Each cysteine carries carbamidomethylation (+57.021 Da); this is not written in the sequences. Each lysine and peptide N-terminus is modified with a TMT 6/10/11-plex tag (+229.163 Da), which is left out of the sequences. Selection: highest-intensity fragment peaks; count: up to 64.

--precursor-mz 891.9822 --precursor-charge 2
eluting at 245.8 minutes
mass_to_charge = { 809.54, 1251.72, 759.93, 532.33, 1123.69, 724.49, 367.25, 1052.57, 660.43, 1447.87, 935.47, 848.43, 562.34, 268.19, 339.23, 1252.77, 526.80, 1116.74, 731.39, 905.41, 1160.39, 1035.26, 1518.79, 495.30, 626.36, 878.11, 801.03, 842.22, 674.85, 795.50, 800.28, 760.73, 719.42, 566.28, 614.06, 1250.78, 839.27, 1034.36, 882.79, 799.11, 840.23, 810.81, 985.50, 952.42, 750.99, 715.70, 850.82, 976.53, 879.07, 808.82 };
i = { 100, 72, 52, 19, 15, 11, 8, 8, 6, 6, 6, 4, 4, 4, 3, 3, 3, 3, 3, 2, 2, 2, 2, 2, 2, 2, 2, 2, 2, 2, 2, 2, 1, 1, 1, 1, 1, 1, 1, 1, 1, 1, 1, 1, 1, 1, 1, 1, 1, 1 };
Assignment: YVNLEGFAQPVAVF - firm
Modified residues: only the fixed ones; Molecular formula: C83[13C]4H128N17[15N]O22; Calculated monoisotopic mass: 1781.9555 Da; Intensity explained: 39%; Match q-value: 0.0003; Peptide ends: one end was not made by the enzyme; Order taken from the database: Y1-E5, P10-V11, V13-F14
Fragment ions: b9 = 1251.72; y5 = 532.33; b8 = 1123.69; b7 = 1052.57; y6 = 660.43; b11 = 1447.87; y9 = 935.47; b5 = 848.43; b9 iso1 = 1252.77; y7 = 731.39; b6 = 905.41; b12 = 1518.79

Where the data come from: The sample derives from Rattus norvegicus. Sample conditions: strain: Han Wistar (RjHan:WI); time: 12 weeks on diet; diet: CDAA and CSAA animals mixed in one TMT plex. The protease here was trypsin. Fragment spectra were generated by CID and measured on Orbitrap Fusion Lumos. The fragment scans are low resolution (about ±0.5 m/z).